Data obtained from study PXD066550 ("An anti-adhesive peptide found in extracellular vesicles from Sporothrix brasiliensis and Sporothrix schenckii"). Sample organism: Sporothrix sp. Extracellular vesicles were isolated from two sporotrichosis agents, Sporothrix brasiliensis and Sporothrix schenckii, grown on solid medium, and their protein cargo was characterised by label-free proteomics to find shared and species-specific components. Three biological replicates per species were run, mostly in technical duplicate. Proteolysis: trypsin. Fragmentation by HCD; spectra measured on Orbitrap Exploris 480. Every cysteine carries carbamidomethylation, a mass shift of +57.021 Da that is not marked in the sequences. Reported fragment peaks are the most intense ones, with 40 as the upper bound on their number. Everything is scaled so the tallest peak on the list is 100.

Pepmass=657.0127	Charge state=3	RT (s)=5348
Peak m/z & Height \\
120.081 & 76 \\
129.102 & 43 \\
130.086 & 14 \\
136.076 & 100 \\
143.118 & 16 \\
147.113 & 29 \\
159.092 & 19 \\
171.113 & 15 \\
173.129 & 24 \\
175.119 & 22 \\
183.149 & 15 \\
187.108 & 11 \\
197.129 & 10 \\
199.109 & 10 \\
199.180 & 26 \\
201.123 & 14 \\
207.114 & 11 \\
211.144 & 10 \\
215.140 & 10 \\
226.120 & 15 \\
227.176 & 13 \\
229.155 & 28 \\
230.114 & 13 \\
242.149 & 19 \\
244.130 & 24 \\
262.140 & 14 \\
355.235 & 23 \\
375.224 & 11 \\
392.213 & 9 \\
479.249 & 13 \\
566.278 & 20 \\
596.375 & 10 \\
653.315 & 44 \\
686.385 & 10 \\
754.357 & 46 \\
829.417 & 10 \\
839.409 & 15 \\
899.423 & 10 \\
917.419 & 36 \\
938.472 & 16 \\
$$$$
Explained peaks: 147.113 = y1 +K | 392.213 = y4 +GST | 479.249 = y5 +S | 566.278 = y6 +S | 653.315 = y7 +S | 754.357 = y8 +T | 917.419 = y9 +Y | 227.176 = b2 +LL | 355.235 = b3 +Q | 596.375 = b6 +LAG | 129.102 = y1-H2O | 130.086 = y1-NH3 | 159.092 = y3-H2O++ | 899.423 = y9-H2O | 199.180 = a2 | 143.118 = internal GI-CO | 171.113 = internal GI | 242.149 = internal LQ | 136.076 = imm. Y
Shortlist: {"LLQLAGIEDVYTSSSGSTK": "near certain"}
Precursor error: +5.6 ppm | Explained intensity: 58% | Bonds covered: 10 of 18 | Observed mass: 1968.016 Da